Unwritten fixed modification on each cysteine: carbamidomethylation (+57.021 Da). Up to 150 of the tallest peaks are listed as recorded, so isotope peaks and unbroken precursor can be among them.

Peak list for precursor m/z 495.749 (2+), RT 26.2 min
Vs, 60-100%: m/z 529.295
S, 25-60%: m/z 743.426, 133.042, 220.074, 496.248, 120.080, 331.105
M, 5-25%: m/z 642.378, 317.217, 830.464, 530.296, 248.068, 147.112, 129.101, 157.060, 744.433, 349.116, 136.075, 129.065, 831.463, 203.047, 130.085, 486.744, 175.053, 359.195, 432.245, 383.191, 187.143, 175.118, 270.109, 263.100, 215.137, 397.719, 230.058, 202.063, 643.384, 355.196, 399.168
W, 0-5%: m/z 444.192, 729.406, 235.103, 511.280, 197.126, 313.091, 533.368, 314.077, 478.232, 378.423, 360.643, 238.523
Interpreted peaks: 147.112 [y1], 317.217 [y3], 432.245 [y4], 529.295 [y5], 642.378 [y6], 743.426 [y7], 830.464 [y8], 248.068 [b2], 349.116 [b3], 129.101 [y1-H2O], 130.085 [y1-NH3], 511.280 [y5-H2O], 230.058 [b2-H2O], 331.105 [b3-H2O], 444.192 [b4-H2O], 133.042 [a1], 220.074 [a2], 486.744 [precursor-H2O 2+], 187.143 [internal TL-CO], 197.126 [internal TL-H2O], 215.137 [internal TL], 270.109 [internal PDG], 383.191 [internal LPDG], 530.296 [y5 isotope], 643.384 [y6 isotope], 744.433 [y7 isotope], 831.463 [y8 isotope]
Putative peptide: CSTLPDGLK
Chance of being right: 99%
Close rivals: none
PTMs: only the fixed ones
Elemental formula: C41H71N11O15S
Monoisotopic mass: 989.4852 Da
Bond coverage: 7 of 8
Observed mass: 989.483 Da

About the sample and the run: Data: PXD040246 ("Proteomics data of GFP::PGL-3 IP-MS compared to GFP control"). Organism: Caenorhabditis elegans. Enzyme used for proteolysis: trypsin. Data were collected with HCD fragmentation on Orbitrap Exploris 480.